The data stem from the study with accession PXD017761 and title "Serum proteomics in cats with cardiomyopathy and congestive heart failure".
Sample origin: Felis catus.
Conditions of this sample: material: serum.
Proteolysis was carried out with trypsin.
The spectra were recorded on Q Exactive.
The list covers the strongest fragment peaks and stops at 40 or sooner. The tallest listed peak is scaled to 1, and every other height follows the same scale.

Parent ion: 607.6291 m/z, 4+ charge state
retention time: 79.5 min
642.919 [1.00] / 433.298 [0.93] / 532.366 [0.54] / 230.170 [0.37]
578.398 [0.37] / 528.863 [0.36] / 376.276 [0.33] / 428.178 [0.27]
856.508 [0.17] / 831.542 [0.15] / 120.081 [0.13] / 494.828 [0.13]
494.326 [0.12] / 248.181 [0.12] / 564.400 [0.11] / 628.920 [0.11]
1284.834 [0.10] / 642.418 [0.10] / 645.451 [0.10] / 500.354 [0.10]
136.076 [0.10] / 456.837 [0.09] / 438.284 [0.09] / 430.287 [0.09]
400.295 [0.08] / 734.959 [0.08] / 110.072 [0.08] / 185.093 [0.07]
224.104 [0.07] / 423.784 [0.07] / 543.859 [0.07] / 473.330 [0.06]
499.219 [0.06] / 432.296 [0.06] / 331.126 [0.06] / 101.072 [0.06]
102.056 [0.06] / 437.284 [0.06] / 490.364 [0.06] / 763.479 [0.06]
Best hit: (tmt)-K(tmt)VLLSGVEPSGADALVGK(tmt) [99%]
Molecular formula: C101[13C]12H194N23[15N]3O31
Calculated monoisotopic mass: 2426.4717 Da
Precursor mass error: +6.4 ppm
Bond coverage: 13 of 17
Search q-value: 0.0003
Precursor neutral mass: 2426.487 Da
Fragment matches: 376.28 [y(1)]; 433.30 [y(2)]; 532.37 [y(3)]; 645.45 [y(4)]; 400.30 [b(3)++]; 456.84 [b(4)++]; 500.35 [b(5)++]; 528.86 [b(6)++]; 578.40 [b(7)++]; 1284.83 [b(8)]; 642.92 [b(8)++]; 734.96 [b(10)++]; 763.48 [b(11)++]; 856.51 [b(13)++]; 185.09 [internal PS]; 331.13 [internal SGAD]; 428.18 [internal PSGAD]; 499.22 [internal PSGADA]; 102.06 [imm(E)]; 230.17 [cleaved tag]